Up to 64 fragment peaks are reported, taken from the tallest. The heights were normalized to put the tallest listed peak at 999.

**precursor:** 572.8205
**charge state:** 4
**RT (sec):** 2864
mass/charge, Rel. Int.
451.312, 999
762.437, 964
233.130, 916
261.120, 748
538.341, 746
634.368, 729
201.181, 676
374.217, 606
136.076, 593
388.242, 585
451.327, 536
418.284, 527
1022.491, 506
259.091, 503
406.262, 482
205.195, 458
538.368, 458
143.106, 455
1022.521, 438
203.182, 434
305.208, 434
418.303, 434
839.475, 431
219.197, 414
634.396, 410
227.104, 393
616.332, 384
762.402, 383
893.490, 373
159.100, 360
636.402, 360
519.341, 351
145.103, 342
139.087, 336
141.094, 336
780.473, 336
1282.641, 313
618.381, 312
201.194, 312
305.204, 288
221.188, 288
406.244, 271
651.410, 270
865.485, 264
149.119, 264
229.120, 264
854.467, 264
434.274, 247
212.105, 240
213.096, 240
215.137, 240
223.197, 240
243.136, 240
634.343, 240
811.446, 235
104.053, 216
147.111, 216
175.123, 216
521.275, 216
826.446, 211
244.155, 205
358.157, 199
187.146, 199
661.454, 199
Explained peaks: imm(M) at 104.05 | imm(Y) at 136.08 | b1 at 406.26 | y1 at 451.31 | b2 at 519.34 | y2 at 538.34 | internal-PYLLE at 616.33 | b3 at 634.37 | y3-NH3 at 634.40 | b4 at 762.44 | y4 at 780.47 | b6 at 1022.52 | b8 at 1282.64
Matches:
1. (itraq8)-TLDQMEPYLLELSK(itraq8): 99%
Calculated monoisotopic mass: 2287.2595 Da | Explained intensity: 27% | Backbone bonds with an ion: 9 of 13 | From protein: Diphthine--ammonia ligase (DPH6, A0ABI7ZJY0) | Precursor neutral mass: 2287.253 Da

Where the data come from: Sampled organism(s): Felis catus. Sample details: time: 7 days post-infection. Cleavage enzyme: trypsin. Run on TripleTOF 5600.